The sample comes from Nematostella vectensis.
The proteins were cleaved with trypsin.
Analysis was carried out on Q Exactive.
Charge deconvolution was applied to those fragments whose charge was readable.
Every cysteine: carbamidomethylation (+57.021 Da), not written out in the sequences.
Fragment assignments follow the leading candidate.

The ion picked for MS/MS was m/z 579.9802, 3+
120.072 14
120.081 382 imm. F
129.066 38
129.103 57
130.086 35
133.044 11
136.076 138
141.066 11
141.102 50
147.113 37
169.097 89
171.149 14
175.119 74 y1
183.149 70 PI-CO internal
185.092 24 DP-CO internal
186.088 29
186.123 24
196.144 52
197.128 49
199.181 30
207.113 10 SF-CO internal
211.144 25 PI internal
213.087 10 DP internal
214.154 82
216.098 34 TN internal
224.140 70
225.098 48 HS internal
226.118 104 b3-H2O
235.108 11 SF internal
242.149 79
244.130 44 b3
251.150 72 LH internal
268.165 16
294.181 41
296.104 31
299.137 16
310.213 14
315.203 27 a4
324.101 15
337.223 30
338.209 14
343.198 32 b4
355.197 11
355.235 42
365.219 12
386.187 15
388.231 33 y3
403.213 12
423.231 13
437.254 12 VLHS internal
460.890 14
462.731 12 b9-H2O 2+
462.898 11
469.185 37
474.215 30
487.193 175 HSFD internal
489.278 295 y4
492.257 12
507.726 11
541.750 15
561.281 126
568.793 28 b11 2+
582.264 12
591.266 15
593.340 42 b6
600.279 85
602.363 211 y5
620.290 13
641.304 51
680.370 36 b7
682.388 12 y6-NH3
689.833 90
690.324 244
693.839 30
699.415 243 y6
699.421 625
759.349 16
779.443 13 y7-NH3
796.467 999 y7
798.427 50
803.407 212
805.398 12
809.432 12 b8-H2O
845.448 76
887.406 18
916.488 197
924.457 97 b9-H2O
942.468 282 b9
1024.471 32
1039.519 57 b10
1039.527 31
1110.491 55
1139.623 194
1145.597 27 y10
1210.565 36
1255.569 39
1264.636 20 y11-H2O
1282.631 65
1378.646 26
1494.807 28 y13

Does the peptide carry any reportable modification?
None.

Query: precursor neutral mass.
The calculation (m/z − 1.00728) × 3 returns 1736.919 Da.

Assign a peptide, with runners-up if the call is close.
GSVVLHSFDPPITNVR
Confidence in the match: firm